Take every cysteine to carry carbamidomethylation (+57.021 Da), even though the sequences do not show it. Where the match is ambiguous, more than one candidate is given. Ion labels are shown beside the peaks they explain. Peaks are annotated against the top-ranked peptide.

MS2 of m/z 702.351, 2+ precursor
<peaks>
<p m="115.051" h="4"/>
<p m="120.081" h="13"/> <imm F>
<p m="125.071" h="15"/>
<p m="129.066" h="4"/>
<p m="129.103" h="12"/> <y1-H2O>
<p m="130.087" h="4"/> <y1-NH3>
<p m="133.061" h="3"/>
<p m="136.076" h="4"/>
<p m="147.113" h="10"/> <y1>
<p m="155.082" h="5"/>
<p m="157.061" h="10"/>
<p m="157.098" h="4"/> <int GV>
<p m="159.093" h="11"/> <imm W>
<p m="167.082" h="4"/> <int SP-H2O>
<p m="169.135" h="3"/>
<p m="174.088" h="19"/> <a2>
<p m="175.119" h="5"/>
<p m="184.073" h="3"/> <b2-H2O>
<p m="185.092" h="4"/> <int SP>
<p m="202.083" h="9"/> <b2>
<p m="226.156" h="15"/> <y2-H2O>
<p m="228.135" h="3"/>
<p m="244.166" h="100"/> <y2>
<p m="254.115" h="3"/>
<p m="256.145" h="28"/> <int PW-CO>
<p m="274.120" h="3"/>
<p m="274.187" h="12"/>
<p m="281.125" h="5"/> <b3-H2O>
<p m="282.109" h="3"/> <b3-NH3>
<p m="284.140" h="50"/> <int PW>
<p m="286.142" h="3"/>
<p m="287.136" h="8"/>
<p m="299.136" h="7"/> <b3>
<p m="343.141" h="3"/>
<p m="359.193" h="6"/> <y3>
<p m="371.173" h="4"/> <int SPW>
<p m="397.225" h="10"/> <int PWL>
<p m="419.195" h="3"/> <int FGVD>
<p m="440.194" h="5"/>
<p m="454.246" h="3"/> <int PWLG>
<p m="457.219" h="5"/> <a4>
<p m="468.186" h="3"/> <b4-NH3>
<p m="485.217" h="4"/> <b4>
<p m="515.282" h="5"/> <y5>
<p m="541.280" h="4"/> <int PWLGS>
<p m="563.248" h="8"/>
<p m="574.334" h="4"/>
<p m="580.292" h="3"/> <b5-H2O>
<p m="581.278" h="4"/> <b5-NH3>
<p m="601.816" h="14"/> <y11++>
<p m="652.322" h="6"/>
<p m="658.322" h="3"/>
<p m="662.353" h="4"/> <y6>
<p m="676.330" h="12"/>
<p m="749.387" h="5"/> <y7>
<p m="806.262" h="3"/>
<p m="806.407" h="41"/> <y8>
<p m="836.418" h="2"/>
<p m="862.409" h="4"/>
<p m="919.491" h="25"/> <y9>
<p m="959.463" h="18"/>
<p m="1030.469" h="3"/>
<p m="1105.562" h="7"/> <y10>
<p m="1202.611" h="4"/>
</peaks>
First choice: NSPWLGSFGVDPK
Confidence in the match: secure, 99%
Other contenders: none in contention
PTMs: none
Explained intensity: 74%
Bond coverage: 10 of 12
Precursor neutral mass: 1402.687 Da

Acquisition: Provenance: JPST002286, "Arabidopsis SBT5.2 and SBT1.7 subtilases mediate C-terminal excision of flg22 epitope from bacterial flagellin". Recorded for this sample: organism: Arabidopsis thaliana; strain: Columbia; material: submerged culture medium; genotype: wild type; medium: B5 liquid medium with 1% sucrose; extract: Lys-C/trypsin digest. Protease for the digest: trypsin. Spectra from Q Exactive, fragmentation method HCD.